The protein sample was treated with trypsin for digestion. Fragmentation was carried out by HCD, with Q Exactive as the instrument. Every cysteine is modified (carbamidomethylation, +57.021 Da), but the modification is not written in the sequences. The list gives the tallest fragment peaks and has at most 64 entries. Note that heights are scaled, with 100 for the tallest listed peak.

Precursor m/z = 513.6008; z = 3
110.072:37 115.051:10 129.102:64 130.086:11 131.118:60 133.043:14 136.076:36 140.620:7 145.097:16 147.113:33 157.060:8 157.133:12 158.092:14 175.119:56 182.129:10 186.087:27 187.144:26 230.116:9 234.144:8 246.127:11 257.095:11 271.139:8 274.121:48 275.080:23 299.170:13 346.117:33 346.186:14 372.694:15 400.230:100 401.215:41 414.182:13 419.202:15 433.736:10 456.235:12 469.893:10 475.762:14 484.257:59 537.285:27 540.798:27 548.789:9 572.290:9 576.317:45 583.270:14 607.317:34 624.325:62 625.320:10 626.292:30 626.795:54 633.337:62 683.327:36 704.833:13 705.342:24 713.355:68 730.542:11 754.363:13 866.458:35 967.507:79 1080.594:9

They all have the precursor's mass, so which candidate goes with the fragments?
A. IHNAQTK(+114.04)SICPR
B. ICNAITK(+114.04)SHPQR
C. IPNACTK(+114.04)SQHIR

Candidate B, ICNAITK(+114.04)SHPQR.

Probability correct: 99%
Peak labels:
y1	175.119
y3	400.230
y4	537.285
y5	624.325
y6	866.458
y6++	433.736
y7	967.507
y7++	484.257
y8	1080.594
y8++	540.798
y9++	576.317
y10++	633.337
y11++	713.355
b2	274.121
b5	572.290
y1-NH3	158.092
y11-NH3++	704.833
a2	246.127
int. NA	186.087
int. CN	275.080
int. NAI	299.170
int. CNA	346.117
immonium H	110.072
immonium C(cam)	133.043